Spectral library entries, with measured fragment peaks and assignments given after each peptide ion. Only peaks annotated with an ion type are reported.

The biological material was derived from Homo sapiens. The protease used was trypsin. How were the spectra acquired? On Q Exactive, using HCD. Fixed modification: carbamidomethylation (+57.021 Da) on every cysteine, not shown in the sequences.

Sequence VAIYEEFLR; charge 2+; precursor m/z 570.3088
102.055 4 E immonium
120.081 20 F immonium
136.076 73 Y immonium
143.118 68 a2
158.092 15 y1-17
171.113 69 b2
175.119 63 y1
249.160 33 IY-28 internal
265.118 14 YE-28 internal
271.175 14 y2-17
277.154 5 IY internal
284.198 4 b3
288.204 12 y2
293.112 19 YE internal
418.244 4 y3-17
422.156 17 YEE internal
435.272 23 y3
564.314 30 y4
675.346 4 y5-18
693.356 49 y5
839.397 4 y6-17
856.419 100 y6
969.507 34 y7
1040.539 23 y8
Certainty: 99%